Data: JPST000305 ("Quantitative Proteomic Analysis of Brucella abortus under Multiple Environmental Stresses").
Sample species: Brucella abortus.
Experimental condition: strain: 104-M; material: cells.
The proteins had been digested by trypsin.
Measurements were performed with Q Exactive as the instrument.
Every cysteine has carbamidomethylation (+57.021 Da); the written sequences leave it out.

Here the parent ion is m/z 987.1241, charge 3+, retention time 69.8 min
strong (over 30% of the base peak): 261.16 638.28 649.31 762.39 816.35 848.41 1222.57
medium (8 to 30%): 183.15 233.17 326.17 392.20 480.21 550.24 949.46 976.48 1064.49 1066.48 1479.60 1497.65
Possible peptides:
#1 FLMAPMATTGQEAIGSMGTDTPISAMSDK, 90%
Error: +0.7 ppm
Explained intensity: 63%
Bonds covered: 9 of 28
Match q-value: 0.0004
Observed mass: 2958.350 Da
Interpreted peaks: 233.17 is a2 | 261.16 is b2 | 392.20 is b3 | 480.21 is y4 | 638.28 is y6 | 848.41 is y8 | 949.46 is y9 | 1064.49 is y10 | 1222.57 is y12 | 1497.65 is y15